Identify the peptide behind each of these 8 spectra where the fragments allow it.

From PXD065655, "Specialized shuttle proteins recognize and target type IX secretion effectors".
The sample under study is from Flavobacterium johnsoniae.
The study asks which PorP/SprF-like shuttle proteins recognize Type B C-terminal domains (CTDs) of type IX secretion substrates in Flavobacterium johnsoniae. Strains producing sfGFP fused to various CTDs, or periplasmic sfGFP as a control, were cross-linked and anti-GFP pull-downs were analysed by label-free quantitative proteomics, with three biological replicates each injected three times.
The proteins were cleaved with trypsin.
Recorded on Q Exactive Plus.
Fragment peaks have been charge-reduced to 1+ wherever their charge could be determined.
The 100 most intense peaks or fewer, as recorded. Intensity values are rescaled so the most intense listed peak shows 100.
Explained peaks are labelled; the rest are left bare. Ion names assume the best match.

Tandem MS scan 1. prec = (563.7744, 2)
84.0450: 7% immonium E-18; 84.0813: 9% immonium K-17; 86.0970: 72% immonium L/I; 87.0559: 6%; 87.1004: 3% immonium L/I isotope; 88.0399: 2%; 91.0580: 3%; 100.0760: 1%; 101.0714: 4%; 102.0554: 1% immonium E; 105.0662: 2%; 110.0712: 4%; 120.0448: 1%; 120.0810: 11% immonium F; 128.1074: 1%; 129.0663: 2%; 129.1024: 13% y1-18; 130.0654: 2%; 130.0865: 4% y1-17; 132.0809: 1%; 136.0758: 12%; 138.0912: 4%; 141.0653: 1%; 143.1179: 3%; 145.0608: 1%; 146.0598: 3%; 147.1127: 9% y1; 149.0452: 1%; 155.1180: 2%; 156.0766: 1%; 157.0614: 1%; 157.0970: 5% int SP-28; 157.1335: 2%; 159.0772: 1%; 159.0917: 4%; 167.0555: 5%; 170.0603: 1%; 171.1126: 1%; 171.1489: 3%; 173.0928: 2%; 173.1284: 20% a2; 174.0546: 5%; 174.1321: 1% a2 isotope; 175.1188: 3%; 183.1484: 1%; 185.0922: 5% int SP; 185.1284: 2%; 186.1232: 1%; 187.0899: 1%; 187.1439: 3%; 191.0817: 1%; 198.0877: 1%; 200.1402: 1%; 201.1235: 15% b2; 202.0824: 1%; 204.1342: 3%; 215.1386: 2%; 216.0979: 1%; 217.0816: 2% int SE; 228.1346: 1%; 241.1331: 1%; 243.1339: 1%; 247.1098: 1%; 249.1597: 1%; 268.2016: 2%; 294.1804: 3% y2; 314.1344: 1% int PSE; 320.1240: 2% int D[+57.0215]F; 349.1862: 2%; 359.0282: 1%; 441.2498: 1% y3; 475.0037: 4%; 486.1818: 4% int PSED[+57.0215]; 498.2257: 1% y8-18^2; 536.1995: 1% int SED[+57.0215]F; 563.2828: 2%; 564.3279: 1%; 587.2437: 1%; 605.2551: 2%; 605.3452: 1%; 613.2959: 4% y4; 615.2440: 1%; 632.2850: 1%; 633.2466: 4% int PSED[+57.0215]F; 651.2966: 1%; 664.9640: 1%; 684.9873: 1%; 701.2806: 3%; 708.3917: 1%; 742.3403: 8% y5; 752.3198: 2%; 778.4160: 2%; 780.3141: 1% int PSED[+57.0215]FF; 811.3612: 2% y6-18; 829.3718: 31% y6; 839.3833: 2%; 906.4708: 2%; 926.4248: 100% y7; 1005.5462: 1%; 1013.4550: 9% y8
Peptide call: ISPSED[+57.0215]FFK (prob. 70%)

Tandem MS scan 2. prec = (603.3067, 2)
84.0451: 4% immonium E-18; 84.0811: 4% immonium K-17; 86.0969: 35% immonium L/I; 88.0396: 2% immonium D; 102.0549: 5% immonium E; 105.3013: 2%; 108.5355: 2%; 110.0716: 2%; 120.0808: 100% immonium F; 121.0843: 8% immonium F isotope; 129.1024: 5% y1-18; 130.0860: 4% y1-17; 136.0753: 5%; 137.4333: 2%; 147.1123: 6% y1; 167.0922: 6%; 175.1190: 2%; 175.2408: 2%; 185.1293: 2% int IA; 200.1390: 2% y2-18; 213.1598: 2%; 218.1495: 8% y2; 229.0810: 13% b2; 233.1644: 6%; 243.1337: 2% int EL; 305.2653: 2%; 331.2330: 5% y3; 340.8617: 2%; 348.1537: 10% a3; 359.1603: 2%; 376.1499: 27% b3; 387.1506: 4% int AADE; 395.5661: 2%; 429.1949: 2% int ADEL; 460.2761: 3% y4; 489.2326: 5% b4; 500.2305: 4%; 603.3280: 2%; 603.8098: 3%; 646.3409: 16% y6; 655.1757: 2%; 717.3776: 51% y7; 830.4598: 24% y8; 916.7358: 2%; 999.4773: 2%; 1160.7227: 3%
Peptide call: [+27.9949]-EAFIAADELAK (prob. 90%)

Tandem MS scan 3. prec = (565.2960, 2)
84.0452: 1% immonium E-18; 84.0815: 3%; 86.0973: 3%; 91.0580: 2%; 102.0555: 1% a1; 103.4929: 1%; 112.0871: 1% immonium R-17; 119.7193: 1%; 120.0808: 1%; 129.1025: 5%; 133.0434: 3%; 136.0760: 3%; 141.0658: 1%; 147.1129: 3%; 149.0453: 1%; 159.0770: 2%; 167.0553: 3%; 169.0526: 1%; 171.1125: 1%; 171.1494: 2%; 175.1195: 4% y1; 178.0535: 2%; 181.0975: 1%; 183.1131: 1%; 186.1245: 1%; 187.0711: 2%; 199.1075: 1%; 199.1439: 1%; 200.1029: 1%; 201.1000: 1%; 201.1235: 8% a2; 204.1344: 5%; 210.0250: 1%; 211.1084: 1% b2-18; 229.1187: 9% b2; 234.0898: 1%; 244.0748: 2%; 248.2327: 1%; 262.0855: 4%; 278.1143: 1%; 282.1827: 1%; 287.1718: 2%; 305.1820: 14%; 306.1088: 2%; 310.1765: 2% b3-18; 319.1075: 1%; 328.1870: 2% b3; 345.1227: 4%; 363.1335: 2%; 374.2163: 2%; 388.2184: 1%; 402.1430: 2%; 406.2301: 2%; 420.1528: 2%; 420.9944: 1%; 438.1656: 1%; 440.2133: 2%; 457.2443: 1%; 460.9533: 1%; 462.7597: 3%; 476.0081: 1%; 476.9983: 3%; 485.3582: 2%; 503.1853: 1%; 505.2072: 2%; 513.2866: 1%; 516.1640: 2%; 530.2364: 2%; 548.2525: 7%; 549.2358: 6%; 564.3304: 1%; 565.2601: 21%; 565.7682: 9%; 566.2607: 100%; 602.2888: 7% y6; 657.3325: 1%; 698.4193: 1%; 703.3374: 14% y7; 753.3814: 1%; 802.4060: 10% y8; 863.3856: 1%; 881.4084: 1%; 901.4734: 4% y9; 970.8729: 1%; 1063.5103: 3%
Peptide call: EVVVTGS[+27.9949]SAPR (prob. 45%); alternatively EVVVTGSS[+27.9949]APR (prob. 45%)

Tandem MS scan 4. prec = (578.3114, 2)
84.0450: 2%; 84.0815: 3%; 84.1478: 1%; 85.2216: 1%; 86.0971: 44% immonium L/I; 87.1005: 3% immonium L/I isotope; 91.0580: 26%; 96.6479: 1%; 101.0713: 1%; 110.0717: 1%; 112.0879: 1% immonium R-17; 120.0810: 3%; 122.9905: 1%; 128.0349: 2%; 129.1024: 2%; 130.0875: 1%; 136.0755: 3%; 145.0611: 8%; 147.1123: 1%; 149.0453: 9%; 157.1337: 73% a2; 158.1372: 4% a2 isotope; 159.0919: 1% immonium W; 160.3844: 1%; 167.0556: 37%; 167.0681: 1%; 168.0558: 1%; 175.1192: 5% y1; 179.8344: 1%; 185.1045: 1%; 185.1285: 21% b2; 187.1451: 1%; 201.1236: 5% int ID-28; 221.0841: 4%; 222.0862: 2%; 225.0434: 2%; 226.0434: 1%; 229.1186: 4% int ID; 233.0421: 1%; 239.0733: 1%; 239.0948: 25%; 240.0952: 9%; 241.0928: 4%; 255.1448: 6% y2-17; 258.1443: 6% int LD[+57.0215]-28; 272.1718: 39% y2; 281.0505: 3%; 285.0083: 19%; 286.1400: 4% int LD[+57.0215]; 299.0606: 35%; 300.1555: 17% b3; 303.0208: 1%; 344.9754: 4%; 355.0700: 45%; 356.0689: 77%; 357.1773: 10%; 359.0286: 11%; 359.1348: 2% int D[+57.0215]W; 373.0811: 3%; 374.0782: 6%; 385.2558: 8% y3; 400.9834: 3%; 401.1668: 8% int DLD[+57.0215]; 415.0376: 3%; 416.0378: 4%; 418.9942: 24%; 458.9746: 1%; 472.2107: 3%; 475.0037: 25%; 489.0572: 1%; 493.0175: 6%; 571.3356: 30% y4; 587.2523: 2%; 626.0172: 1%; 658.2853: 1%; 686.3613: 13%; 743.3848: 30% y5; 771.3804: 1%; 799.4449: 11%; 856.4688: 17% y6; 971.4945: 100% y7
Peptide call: AIDLD[+57.0215]WIPR (prob. 55%); alternatively AID[+57.0215]LDWIPR (prob. 15%)

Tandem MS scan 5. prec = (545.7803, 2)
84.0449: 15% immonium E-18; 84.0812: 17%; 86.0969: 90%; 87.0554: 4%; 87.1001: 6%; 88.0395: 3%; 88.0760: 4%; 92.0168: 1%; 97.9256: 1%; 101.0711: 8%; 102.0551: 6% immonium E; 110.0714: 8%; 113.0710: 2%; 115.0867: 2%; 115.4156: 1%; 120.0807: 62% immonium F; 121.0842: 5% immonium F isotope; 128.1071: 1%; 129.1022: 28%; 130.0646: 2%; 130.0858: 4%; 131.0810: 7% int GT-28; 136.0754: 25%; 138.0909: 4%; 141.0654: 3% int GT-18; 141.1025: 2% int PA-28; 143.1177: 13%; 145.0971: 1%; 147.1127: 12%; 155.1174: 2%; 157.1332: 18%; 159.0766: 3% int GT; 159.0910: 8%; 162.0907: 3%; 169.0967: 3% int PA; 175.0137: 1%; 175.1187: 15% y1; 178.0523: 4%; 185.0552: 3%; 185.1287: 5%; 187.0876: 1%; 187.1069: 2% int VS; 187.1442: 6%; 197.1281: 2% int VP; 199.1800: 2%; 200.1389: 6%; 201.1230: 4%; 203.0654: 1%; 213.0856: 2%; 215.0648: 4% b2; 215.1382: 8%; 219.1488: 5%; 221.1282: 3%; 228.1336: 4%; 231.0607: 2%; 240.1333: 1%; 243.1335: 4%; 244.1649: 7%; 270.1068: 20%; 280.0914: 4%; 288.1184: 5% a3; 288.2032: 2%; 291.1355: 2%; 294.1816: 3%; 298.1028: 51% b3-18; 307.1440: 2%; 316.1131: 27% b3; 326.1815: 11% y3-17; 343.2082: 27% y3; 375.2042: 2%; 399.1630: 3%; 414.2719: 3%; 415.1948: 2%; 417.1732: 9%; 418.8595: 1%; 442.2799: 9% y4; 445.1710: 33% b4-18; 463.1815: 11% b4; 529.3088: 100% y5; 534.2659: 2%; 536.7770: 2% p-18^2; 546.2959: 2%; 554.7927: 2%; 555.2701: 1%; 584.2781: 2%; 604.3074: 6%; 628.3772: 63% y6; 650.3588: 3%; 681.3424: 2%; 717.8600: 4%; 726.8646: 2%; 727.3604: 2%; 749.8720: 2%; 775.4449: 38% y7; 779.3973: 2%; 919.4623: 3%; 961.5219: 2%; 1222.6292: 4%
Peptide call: [+27.9949]-EGTFVSVPAR (prob. 85%)

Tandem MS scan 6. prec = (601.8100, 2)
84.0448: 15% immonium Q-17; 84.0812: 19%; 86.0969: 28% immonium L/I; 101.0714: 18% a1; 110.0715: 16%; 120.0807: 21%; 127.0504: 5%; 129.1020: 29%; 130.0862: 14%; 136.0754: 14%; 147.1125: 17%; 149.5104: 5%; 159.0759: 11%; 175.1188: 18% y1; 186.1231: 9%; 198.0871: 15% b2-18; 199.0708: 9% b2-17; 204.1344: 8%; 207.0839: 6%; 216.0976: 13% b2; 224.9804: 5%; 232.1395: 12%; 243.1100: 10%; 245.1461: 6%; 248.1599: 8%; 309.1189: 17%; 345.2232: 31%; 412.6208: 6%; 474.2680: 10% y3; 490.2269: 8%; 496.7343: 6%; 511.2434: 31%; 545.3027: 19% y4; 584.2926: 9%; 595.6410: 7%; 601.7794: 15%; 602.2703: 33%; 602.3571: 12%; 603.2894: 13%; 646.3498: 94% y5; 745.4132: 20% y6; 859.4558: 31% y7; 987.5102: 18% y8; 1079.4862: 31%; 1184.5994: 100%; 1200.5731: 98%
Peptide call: QSQNVTAE[+57.0215]IR (prob. 40%)

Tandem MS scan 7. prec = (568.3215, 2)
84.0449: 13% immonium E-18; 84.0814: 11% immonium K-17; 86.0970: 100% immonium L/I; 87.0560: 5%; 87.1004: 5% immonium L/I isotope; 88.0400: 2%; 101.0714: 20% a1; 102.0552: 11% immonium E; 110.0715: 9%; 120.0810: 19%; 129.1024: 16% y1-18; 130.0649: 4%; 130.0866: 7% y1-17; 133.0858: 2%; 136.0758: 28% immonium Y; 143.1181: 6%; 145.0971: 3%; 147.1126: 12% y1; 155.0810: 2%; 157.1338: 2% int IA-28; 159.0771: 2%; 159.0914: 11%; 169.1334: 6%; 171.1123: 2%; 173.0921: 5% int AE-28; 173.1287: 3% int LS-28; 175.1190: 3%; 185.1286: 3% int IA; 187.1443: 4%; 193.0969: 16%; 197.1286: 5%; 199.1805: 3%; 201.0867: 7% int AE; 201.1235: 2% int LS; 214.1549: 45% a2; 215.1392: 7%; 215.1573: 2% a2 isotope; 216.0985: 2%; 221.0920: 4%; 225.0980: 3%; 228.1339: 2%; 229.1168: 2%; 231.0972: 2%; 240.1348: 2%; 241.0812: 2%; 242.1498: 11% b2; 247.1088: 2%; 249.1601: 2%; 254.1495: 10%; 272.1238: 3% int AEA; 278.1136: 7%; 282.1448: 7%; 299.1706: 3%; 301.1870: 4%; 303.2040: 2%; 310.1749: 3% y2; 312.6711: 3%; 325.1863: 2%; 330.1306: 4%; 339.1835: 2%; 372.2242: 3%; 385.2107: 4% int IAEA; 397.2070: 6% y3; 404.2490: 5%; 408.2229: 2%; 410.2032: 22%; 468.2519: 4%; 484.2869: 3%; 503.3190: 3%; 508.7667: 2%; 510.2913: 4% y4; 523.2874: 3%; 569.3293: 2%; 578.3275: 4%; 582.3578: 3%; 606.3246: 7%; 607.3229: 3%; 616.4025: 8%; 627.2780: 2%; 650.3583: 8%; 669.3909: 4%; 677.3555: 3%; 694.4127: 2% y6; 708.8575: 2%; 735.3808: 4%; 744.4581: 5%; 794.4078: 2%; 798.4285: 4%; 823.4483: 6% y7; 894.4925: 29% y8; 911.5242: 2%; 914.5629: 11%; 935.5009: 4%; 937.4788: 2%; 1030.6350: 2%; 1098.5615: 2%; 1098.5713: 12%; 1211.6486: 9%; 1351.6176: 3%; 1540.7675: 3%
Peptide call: [+57.0215]-AIAEAILSYK (prob. 85%)

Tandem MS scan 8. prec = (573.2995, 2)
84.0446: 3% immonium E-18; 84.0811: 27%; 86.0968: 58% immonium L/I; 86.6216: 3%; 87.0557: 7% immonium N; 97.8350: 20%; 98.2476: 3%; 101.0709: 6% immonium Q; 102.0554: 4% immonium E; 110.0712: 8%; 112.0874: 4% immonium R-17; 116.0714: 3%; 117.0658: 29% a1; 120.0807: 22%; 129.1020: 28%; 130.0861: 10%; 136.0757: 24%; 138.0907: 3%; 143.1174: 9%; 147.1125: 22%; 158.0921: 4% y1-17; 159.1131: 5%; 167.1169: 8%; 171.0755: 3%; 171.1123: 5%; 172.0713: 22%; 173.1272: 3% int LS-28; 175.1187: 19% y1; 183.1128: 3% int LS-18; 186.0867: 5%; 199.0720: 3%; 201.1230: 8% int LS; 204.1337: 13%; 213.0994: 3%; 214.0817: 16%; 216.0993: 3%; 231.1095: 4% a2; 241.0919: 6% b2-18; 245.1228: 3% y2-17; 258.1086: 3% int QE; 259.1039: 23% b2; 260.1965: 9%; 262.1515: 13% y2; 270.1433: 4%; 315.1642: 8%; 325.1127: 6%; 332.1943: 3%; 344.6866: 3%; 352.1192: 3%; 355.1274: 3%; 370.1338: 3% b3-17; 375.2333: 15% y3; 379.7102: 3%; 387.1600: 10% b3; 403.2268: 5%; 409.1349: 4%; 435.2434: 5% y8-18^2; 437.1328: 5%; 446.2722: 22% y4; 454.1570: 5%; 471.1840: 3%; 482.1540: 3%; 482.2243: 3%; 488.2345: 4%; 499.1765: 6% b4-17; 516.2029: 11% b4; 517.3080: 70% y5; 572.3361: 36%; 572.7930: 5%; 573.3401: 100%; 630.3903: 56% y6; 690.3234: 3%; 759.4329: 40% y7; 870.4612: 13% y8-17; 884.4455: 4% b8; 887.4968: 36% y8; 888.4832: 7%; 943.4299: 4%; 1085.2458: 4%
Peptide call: [+57.0215]-SNQEIAALSR (prob. 70%)